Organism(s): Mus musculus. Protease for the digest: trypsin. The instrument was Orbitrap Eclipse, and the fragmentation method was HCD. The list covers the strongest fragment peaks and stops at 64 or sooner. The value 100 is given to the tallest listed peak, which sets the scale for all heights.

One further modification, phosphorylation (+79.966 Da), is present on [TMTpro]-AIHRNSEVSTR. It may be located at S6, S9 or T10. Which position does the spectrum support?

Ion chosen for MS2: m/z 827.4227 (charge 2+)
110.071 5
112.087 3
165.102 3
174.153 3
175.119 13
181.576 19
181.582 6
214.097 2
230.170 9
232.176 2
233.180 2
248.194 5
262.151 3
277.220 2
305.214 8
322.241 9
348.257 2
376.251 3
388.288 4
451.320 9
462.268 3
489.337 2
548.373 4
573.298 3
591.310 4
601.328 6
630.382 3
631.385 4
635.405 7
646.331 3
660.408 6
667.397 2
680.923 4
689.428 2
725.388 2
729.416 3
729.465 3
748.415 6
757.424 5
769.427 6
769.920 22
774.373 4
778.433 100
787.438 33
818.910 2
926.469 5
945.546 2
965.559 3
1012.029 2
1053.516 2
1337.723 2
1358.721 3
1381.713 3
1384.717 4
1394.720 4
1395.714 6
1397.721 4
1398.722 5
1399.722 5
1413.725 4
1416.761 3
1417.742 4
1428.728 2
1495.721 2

So it is S6: [TMTpro]-AIHRNS[Phospho]EVSTR. The ions y4 at 462.268, y5 at 591.310 and b8++ at 646.331 fit S6 and not S9. Localization to S6 is in line with y4 at 462.268, y5 at 591.310 and b8++ at 646.331; localization to T10 is not.

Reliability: 0.99
Peak assignments: y1 = 175.12, y4 = 462.27, y5 = 591.31, b1 = 376.25, b2 = 489.34, b8++ = 646.33, y5-H2O = 573.30, y7-H3PO4 = 774.37, b6-H3PO4 = 965.56, a1 = 348.26, prec-H3PO4++ = 778.43, prec-NH3++ = 818.91, Imm-H = 110.07, Imm-R-NH3 = 112.09, cleaved tag = 305.21